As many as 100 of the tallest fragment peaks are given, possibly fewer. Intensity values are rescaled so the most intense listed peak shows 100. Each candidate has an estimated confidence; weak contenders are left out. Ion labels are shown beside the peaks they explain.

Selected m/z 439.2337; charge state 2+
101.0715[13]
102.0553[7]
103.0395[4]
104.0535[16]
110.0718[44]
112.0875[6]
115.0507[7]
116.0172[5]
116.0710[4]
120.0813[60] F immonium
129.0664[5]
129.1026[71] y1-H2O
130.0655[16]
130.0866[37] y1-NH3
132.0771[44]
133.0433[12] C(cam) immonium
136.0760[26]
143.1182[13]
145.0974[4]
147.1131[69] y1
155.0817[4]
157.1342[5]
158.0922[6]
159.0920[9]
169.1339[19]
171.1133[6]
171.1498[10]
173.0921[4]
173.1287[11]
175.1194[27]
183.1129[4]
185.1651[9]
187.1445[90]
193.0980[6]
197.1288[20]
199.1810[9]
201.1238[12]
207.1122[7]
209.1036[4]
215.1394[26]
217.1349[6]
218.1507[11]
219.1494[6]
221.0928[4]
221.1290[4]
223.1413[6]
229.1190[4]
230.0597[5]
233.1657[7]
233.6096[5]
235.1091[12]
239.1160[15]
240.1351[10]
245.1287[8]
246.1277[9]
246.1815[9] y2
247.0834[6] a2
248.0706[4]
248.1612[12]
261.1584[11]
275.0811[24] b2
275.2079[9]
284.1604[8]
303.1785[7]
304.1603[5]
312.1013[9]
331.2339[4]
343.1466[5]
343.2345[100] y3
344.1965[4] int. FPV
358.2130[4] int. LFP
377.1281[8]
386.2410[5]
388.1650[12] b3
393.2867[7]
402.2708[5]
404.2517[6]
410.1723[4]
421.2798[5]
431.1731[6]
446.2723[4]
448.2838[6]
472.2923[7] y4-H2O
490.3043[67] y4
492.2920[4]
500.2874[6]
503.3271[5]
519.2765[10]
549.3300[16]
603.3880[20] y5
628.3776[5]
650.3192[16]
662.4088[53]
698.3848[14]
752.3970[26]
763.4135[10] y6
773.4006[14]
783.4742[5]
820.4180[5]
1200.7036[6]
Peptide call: NC(cam)LFPVK (prob. 99%)
Modifications: carbamidomethylation on C2
Theoretical neutral mass: 876.4528 Da
Mass error: +0.1 ppm
Intensity explained: 35%
Protein match: Calcium motive p-type ATPase, putative (Tb09.244.2570, Q38CW7)
Protein positions: 971-977
Neutral mass: 876.453 Da
Stretches of unproven order: none

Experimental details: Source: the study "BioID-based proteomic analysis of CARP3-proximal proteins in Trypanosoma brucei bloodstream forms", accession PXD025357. Sample from Trypanosoma brucei. Sample details: material: cells; time: bloodstream form. enzyme=trypsin. Tandem mass spectra were obtained on Q Exactive. These are deconvoluted peaks, so an ion of higher charge, the precursor included, can appear at its 1+ m/z.